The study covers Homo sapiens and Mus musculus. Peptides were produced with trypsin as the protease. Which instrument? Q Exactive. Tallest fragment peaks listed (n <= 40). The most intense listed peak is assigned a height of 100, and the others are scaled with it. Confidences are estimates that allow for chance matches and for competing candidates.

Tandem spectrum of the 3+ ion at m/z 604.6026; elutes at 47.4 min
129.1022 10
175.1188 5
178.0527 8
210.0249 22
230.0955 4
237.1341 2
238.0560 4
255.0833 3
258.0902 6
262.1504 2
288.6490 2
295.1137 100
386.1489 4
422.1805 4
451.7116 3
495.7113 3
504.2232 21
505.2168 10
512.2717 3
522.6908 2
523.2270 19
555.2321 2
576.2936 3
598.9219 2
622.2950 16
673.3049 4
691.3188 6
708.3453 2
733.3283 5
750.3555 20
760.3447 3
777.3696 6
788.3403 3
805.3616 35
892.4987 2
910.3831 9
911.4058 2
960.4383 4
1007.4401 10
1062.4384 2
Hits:
- RTSC[+57.0215]VSNPC[+57.0215]QVTC[+57.0215]SR (confidence 99%)
Mods: carbamidomethylation on C4, carbamidomethylation on C9 and carbamidomethylation on C13
Formula: C68H118N26O26S3
Calculated monoisotopic mass: 1810.7873 Da
Precursor mass error: -0.7 ppm
Measured neutral mass: 1810.786 Da
Stretches of unproven order: R1-C4, V5-S6
Ion assignments:
| m/z | ion |
|---|---|
| 805.3616 | b7 |
| 504.2232 | y8++ |
| 750.3555 | y6 |
| 523.2270 | y4 |
| 622.2950 | y5 |
| 1007.4401 | y8 |
| 505.2168 | b4 |
| 910.3831 | y7 |
| 777.3696 | a7 |
| 691.3188 | b6 |
| 258.0902 | int(PC[+57.0215]) |
| 175.1188 | y1 |
| 733.3283 | y6-NH3 |
| 673.3049 | b6-H2O |
| 386.1489 | int(PC[+57.0215]Q) |
| 422.1805 | y3 |
| 230.0955 | int(PC[+57.0215]-CO) |
| 788.3403 | b7-NH3 |
| 495.7113 | y8-NH3++ |
| 451.7116 | b8++ |
| 262.1504 | y2 |
| 598.9219 | parent-NH3+++ |
| 1062.4384 | b9 |